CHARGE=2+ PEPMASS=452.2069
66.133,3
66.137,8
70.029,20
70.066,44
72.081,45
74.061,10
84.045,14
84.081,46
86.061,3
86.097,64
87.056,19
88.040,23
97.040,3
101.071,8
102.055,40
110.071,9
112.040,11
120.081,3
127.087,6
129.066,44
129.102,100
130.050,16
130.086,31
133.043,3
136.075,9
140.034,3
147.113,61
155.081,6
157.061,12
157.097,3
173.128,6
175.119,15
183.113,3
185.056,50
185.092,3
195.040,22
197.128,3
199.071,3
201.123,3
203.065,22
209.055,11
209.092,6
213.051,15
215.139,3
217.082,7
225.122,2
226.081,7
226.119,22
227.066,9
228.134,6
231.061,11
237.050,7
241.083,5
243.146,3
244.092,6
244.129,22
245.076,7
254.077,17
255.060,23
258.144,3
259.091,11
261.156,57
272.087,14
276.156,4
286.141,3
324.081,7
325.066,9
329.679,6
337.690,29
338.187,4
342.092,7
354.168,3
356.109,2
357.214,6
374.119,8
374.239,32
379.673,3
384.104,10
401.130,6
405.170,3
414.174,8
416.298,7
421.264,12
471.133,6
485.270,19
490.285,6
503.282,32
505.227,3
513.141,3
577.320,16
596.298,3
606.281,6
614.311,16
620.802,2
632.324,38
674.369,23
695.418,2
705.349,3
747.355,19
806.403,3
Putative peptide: (+42.01)-NDEELNK - fair
Explained peaks:
ion	m/z
y1-H2O	129.10
immonium L/I	86.10
y1	147.11
y2	261.16
immonium K-NH3	84.08
a1	129.07
immonium E	102.06
y5	632.32
y3	374.24
y4	503.28
y1-NH3	130.09
immonium D	88.04
b2-NH3	255.06
y2-NH3	244.13
y6	747.36
y4-H2O	485.27
immonium N	87.06
b2-H2O	254.08
y5-H2O	614.31
immonium E-H2O	84.05
b2	272.09
b1	157.06
b3-NH3	384.10
internal-DEE	374.12
a2	244.09
y3-NH3	357.21
b3	401.13
y2-H2O	243.15
b4-NH3	513.14
internal-DEE-H2O	356.11

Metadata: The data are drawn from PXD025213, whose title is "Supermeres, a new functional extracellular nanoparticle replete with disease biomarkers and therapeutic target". The sample was prepared from Homo sapiens. Peptides were produced with trypsin as the protease. Instrument and fragmentation method: Q Exactive Plus, HCD.